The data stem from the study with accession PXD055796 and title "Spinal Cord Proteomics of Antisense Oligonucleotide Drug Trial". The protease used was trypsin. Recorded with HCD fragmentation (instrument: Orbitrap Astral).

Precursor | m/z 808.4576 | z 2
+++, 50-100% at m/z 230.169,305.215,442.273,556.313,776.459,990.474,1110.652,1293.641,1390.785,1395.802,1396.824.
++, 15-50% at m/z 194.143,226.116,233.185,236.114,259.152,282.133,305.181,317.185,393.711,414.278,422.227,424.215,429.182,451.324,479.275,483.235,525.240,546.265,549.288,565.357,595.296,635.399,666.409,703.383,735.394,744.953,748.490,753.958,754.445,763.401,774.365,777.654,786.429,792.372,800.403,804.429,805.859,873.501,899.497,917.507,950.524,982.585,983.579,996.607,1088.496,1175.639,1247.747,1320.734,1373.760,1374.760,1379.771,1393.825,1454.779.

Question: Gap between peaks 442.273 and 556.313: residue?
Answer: The gap amounts to 114.040; the matching residue is asparagine (N) at residue mass 114.043.

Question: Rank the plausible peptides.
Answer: [+304.2071]-HNFTIM[+15.9949]TK[+304.2071]
Estimated probability: 99%
Competing matches: none

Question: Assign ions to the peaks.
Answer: precursor-CH4SO++ (776.46) | b2 (556.31) | cleaved tag (305.22) | b1 (442.27) | a1 (414.28) | y3-CH4SO (635.40) | b5 (917.51) | y4-CH4SO (748.49) | b4 (804.43) | b4-H2O (786.43) | y6-CH4SO (996.61) | b3 (703.38) | y1 (451.32) | b4-H2O++ (393.71) | b5-H2O (899.50)